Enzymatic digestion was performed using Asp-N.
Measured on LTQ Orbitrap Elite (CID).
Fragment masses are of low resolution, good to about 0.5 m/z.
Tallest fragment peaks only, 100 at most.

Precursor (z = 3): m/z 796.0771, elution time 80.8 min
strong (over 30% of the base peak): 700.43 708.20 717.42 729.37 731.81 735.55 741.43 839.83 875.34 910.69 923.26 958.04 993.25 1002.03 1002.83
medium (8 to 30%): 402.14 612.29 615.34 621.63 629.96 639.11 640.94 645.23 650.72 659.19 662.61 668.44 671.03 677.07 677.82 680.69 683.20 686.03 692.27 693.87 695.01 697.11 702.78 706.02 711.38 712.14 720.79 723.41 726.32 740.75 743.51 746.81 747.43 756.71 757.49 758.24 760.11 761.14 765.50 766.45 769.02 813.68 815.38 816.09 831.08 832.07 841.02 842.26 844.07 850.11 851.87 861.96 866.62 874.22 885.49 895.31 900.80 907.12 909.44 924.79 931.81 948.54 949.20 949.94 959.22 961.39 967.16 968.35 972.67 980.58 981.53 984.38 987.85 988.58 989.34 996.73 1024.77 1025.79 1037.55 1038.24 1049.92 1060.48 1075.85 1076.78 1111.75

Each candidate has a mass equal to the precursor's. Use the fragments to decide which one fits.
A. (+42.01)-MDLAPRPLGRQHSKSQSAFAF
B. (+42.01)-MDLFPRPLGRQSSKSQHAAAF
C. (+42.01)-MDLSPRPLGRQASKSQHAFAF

Option A: (+42.01)-MDLAPRPLGRQHSKSQSAFAF. Counting the matched b and y ions gives 16 for A, 8 for B and 12 for C.

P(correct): 99%
What each peak is: 402.14 (b3), 700.43 (y19 3+), 708.20 (b12 2+), 726.32 (b6), 741.43 (b20 3+), 831.08 (y15 2+), 885.49 (y8), 923.26 (b16 2+), 993.25 (y18 2+), 1002.03 (b18 2+), 1075.85 (b19 2+)